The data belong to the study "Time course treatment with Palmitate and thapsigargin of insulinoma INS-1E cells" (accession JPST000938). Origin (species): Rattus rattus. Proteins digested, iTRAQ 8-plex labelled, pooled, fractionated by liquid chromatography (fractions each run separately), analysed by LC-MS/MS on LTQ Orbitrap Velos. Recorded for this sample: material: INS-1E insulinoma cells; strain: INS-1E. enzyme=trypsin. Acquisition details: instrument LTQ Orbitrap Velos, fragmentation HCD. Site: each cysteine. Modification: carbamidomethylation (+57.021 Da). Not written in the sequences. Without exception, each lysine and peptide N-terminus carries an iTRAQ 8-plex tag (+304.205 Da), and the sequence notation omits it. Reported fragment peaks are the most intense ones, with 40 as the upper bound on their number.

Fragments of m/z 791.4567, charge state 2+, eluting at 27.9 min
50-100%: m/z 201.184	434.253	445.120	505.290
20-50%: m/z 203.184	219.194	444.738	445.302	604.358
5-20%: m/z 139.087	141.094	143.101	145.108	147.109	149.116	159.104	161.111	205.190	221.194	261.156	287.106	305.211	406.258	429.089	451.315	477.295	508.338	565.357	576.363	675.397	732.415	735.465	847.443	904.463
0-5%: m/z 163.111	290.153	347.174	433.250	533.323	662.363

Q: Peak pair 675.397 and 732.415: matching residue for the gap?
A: The gap comes to 57.018. The residue that fits is glycine (G), residue mass 57.021.

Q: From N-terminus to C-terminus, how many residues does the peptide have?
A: The peptide is 11 residues long.

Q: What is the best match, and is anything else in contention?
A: EAVAGN[Deamidated]GIGGK (99%)

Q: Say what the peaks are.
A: whole tag = 305.21, a1 = 406.26, b1 = 434.25, y1 = 451.32, a2 = 477.30, b2 = 505.29, y2 = 508.34, y3 = 565.36, a3 = 576.36, b3 = 604.36, b4 = 675.40, b5 = 732.42, y5 = 735.47, b6 = 847.44, b7 = 904.46

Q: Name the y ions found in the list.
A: y1, y2, y3 and y5.